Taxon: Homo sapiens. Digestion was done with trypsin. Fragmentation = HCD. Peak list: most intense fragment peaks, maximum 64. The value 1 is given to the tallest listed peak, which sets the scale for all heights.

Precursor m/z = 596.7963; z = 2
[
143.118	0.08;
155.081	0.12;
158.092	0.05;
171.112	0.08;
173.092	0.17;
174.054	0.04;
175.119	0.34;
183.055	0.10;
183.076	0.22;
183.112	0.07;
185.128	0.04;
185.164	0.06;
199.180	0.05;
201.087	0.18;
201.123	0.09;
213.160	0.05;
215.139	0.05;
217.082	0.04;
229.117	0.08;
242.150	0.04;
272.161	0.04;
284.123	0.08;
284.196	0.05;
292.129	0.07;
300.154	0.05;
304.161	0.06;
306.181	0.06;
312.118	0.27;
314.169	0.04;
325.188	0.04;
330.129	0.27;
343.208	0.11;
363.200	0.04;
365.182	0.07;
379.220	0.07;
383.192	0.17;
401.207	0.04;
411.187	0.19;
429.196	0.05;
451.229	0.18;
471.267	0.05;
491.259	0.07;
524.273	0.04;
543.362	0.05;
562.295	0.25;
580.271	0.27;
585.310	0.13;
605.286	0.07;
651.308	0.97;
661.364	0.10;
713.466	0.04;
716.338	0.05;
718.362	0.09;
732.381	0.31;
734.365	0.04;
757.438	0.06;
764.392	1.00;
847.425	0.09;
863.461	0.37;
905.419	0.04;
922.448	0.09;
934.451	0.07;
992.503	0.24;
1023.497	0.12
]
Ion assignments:
175.119: y1
304.161: y2
451.229: y3
580.271: y4
651.308: y5
764.392: y6
863.461: y7
992.503: y8
201.087: b2
330.129: b3
429.196: b4
158.092: y1-NH3
183.076: b2-H2O
312.118: b3-H2O
411.187: b4-H2O
524.273: b5-H2O
173.092: a2
185.128: internal-LA
185.164: internal-VL-CO
201.123: internal-EV-CO
213.160: internal-VL
229.117: internal-EV
284.196: internal-VLA
300.154: internal-AEV
314.169: internal-LAE
Shortlist:
1. Q[Deamidated]AEVLAEFER, firm, 99%
Precursor error: +0.7 ppm | Matched intensity: 63% | Protein: U4/U6 small nuclear ribonucleoprotein Prp4 (PRPF4, O43172) | Protein's organism: Homo sapiens | Measured neutral mass: 1191.578 Da | Stretches of unproven order: Q1-A2